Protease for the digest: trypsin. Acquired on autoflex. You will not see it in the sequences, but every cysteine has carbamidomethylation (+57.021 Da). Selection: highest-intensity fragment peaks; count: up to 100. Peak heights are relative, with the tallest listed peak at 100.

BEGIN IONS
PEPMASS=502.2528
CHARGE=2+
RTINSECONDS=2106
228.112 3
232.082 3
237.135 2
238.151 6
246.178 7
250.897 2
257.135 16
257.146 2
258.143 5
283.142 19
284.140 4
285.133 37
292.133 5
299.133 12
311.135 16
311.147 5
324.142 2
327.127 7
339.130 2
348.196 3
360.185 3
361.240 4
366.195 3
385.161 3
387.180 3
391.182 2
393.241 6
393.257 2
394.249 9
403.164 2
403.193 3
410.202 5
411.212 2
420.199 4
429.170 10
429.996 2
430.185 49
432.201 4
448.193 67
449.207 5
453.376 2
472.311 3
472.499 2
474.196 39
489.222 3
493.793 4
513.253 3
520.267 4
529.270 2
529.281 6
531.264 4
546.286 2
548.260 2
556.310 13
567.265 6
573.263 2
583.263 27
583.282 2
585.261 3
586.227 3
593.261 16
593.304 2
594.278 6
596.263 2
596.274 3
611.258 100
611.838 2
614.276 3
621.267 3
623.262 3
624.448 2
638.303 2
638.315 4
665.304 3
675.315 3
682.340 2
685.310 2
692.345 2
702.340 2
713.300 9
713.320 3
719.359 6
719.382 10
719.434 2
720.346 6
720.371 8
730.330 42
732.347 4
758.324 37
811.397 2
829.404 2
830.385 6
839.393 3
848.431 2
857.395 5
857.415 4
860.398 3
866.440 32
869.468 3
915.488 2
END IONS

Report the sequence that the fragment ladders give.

From precursor m/z 502.2528 and charge 2+, the neutral mass comes to 1002.491 Da.

y ions in order from the C-terminus, measured from water plus a proton (19.018):
y2 246.178: +227.160 = possibly K + V (order not shown)
y3 393.241: +147.063 = F
y4 556.310: +163.069 = Y
y6 866.440: +310.130 = possibly F + Y (order not shown)
MH+ - last y ion: 137.06 = H

The b series is read from the N-terminus and starts from a proton (1.007):
b2 285.133: +284.126 = possibly F + H (order not shown)
b3 448.193: +163.060 = Y
b4 611.258: +163.065 = Y
b5 758.324: +147.066 = F
b6 857.395: +99.071 = V
The whole peptide (MH+ - H2O) lies 128.09 above the last b ion, matching K

Given the precursor mass, the b ion at 285.133 and the y ion at 866.440 break bonds that are 147.07 apart: F

The match is the peptide HFYYFVK. Its calculated mass is 1002.496 Da.

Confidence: 0.99
Fragment assignments:
- 611.26: b4
- 448.19: b3
- 430.19: b3-H2O
- 730.33: a5
- 474.20: internal-FYY
- 758.32: b5
- 285.13: b2
- 866.44: y6
- 583.26: a4
- 283.14: internal-FY-CO
- 311.14: internal-FY
- 257.14: a2
- 556.31: y4
- 246.18: y2
- 393.24: y3
- 857.40: b6
- 420.20: a3
- 360.19: y5 2+
- 621.27: internal-FYYF
- 839.39: b6-H2O
- 702.34: y5-NH3
- 829.40: a6